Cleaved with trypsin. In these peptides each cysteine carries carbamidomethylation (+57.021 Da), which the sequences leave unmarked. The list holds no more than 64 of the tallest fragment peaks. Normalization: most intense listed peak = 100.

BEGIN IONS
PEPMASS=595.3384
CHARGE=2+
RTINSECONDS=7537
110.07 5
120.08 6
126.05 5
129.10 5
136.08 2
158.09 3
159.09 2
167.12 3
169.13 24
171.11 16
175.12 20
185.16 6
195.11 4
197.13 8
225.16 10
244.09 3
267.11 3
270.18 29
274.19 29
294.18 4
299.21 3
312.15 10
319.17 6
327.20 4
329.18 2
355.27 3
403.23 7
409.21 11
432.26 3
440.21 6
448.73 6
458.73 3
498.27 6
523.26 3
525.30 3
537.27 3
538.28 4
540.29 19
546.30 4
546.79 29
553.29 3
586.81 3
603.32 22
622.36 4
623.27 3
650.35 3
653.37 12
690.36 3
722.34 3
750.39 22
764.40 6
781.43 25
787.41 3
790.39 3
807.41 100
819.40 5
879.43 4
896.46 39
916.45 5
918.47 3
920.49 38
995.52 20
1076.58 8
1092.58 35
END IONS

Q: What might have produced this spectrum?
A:
#1 LGVIGFGNIGSR	0.99

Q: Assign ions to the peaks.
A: {"imm(F)": 120.08, "y(1)-NH3": 158.09, "b(2)": 171.11, "y(1)": 175.12, "b(3)": 270.18, "y(3)": 319.17, "int(GVIG)": 327.20, "y(4)": 432.26, "y(5)": 546.30, "y(6)": 603.32, "y(7)": 750.39, "y(8)-NH3": 790.39, "y(8)": 807.41, "y(9)": 920.49, "y(11)": 1076.58}

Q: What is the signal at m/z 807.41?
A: The peak at m/z 807.41 is y(8): the last 8 residues (GFGNIGSR), charge 1+.